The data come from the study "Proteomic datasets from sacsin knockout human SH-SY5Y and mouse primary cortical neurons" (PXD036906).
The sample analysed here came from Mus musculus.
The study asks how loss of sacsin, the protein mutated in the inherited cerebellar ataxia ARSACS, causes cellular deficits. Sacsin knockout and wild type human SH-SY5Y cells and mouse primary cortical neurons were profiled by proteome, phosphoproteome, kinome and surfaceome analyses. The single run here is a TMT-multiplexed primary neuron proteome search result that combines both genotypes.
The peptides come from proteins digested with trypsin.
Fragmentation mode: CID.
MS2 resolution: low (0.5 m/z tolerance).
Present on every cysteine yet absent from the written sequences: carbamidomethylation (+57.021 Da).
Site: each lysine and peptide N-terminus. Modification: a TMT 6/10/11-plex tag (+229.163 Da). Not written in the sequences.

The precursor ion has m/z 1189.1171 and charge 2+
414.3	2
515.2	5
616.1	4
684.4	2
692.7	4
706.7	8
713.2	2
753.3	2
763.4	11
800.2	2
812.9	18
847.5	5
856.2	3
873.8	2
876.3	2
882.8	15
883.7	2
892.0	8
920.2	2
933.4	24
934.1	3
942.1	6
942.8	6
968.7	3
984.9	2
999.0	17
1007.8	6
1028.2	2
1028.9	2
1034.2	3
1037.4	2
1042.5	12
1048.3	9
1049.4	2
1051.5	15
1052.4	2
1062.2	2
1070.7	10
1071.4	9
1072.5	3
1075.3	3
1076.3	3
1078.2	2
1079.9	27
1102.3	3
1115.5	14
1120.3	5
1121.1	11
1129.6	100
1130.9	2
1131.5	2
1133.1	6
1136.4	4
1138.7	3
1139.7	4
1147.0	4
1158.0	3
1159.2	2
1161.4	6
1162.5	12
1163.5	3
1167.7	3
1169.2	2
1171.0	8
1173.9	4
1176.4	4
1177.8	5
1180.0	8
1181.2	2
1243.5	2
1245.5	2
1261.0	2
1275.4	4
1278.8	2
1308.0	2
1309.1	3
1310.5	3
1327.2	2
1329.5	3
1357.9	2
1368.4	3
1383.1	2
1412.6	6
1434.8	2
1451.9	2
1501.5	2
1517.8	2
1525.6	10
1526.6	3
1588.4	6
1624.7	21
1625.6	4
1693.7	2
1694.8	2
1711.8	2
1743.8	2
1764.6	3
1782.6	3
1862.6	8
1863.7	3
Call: LATPTYGDLNHLVSATMSGVT
Confidence: 99%
Next best: -
Mods: only the fixed ones
Elemental formula: C101[13C]4H170N25[15N]O34S
Monoisotopic mass: 2376.2198 Da
Precursor error: -0.1 ppm
Explained intensity: 57%
Protein match: Tubulin beta-3 chain (Tubb3, Q9ERD7)
Organism: Mus musculus
Specificity: one end was not made by the enzyme
Order not shown by the fragments: L1-T3, P4-T5, T16-S18
Labelled peaks: 1129.6 [b20²⁺] | 1079.9 [b19²⁺] | 933.4 [b7] | 1624.7 [b13] | 812.9 [b13²⁺] | 999.0 [b17-H2O²⁺] | 1051.5 [b18²⁺] | 1042.5 [b18-H2O²⁺] | 763.4 [b12²⁺] | 1525.6 [b12] | 1048.3 [b8] | 1180.0 [parent-H2O²⁺] | 706.7 [b11²⁺] | 892.0 [b15²⁺] | 1862.6 [y18] | 1412.6 [b11] | 1161.4 [b9] | 515.2 [b3] | 1275.4 [b10] | 1625.6 [b13 isotope] | 1526.6 [b12 isotope] | 1863.7 [y18 isotope] | 1102.3 [y11] | 1329.5 [y13] | 1049.4 [b8 isotope] | 753.3 [y8] | 1693.7 [b14-H2O] | 1501.5 [y15] | 713.2 [b5] | 876.3 [b6] | 1711.8 [b14]